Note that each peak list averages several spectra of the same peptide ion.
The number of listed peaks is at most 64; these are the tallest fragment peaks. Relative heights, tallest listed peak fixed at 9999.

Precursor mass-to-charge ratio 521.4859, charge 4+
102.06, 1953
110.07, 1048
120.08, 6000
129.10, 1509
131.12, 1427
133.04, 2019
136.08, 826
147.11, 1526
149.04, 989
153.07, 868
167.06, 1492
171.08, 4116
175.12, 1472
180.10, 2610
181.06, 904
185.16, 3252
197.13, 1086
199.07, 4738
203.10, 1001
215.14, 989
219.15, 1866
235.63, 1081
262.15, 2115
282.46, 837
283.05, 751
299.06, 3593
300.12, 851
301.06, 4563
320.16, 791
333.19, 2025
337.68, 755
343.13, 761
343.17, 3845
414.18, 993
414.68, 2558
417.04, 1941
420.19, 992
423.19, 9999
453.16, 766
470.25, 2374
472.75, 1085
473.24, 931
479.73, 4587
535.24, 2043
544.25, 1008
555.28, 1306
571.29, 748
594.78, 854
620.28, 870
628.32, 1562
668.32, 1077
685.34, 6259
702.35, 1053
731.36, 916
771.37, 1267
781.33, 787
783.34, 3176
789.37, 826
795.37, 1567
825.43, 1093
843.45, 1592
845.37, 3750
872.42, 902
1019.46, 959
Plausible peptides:
#1 VLSM[Oxidation]GDFS[Acetyl]TELC[Carbamidomethyl]GGTHASR	99%
PTMs: oxidation on M4, acetylation on S8 and carbamidomethylation on C12
Chemical formula: C85H135N25O32S2
Theoretical neutral mass: 2081.9146 Da
Bond coverage: 11 of 18
Organism: Escherichia coli
Order not shown by the fragments: V1-S8
Fragment ions: 102.06: immonium E, 110.07: immonium H, 120.08: immonium F, 133.04: immonium C(cam), 175.12: y1, 185.16: a2, 235.63: y4²⁺, 262.15: y2, 282.46: y8³⁺, 320.16: y9³⁺, 333.19: y3, 343.17: y7²⁺, 414.18: y8-H2O²⁺, 414.68: y8-NH3²⁺, 423.19: y8²⁺, 470.25: y4, 479.73: y9²⁺, 535.24: y10-H2O²⁺, 544.25: y10²⁺, 555.28: b6-CH4SO, 571.29: y5, 594.78: y11²⁺, 628.32: y6, 685.34: y7, 702.35: b7-CH4SO, 781.33: y14-H2O²⁺, 845.37: y8

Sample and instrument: The sample was sourced from Escherichia coli. Frag. method: HCD.